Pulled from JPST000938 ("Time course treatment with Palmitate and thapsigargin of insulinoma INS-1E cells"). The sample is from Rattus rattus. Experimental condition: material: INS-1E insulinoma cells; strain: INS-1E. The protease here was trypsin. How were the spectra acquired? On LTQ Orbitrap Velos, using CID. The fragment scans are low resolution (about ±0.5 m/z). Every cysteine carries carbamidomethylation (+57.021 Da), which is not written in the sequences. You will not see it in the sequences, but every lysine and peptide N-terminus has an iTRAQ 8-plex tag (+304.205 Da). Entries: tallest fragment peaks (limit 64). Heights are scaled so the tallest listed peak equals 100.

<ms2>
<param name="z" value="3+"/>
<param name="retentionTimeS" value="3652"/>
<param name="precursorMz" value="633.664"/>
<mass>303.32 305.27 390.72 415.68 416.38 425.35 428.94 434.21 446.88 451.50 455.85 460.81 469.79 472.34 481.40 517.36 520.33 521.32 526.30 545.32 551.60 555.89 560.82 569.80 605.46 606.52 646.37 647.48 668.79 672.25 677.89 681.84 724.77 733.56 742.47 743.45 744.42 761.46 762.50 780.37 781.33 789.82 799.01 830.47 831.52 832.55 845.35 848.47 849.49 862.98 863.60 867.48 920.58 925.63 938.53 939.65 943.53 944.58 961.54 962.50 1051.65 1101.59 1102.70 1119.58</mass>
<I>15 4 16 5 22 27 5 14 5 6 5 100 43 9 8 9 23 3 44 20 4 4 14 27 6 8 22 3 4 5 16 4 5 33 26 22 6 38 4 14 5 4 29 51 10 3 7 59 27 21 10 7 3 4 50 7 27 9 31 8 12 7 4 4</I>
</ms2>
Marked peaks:
303.32: y2
390.72: b5^2
416.38: y3
460.81: b7-H2O^2
469.79: b7^2
472.34: y8-H2O^2
481.40: y8^2
520.33: b3
521.32: b3 iso1
526.30: b8^2
545.32: y4
569.80: b9^2
605.46: a4
646.37: y5
647.48: y5 iso1
677.89: b11^2
733.56: b12-H2O^2
742.47: b12^2
761.46: y6
780.37: b5
781.33: b5 iso1
799.01: b13^2
848.47: y7
862.98: b14^2
867.48: b6
920.58: b7-H2O
938.53: b7
939.65: b7 iso1
943.53: y8-H2O
944.58: y8-H2O iso1
961.54: y8
962.50: y8 iso1
1051.65: b8
1101.59: y10-H2O
1102.70: y10-H2O iso1
1119.58: y10
Leading candidate: SGAIM(+15.99)SALSDTEIQR
Chance of being right: 99%
Modifications: oxidation on M5; Formula: C71[13C]7H135N22[15N]O29S; Bonds covered: 11 of 14; Measured neutral mass: 1897.970 Da; Order taken from the database: S1-A3, I4-M5